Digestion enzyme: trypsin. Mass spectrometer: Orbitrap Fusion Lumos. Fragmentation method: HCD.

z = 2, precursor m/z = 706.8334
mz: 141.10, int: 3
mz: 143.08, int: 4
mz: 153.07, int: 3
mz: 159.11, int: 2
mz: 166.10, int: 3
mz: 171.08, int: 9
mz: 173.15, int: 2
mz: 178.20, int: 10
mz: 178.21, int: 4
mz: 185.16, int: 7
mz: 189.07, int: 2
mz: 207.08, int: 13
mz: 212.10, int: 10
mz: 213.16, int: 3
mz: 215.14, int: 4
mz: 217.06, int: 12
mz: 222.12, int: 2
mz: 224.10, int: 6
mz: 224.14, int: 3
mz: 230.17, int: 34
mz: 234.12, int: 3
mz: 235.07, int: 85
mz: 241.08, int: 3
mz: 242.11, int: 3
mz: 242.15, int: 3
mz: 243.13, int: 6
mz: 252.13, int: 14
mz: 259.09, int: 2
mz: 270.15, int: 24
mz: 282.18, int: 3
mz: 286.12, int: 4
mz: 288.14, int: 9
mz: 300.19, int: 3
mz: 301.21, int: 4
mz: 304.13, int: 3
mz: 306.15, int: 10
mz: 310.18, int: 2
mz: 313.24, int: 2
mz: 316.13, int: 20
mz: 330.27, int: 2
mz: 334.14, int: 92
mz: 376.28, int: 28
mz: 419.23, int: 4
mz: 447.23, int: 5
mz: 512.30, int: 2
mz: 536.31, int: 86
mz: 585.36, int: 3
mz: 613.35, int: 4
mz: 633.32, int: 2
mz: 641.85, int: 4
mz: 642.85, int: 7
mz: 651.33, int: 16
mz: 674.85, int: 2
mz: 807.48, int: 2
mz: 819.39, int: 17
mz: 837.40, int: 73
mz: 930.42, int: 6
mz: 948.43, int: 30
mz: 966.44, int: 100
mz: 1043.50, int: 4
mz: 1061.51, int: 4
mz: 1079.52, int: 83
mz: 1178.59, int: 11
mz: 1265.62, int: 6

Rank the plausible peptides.
M[Oxidation]SVIEEGDC[Carbamidomethyl]K[TMT6plex] [near certain, 99%]

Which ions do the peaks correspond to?
171.08: b2-CH4SO | 185.16: internal VI-CO | 207.08: a2 | 213.16: internal VI | 215.14: internal IE-CO | 217.06: b2-H2O | 230.17: whole tag | 235.07: b2 | 241.08: internal EE-H2O | 243.13: internal IE | 259.09: internal EE | 270.15: b3-CH4SO | 282.18: internal SVI-H2O | 300.19: internal SVI | 306.15: a3 | 316.13: b3-H2O | 334.14: b3 | 376.28: y1 | 419.23: a4 | 447.23: b4 | 536.31: y2 | 633.32: y3-H2O | 651.33: y3 | 819.39: y5-H2O | 837.40: y5 | 948.43: y6-H2O | 966.44: y6 | 1061.51: y7-H2O | 1079.52: y7 | 1178.59: y8 | 1265.62: y9

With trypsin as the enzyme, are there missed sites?
No, none.

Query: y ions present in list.
y1, y2, y3, y5, y6, y7, y8 and y9.

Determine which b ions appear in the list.
b2, b3 and b4.

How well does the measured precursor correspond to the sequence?
The error is -0.3 ppm relative to the theoretical m/z of 706.8336.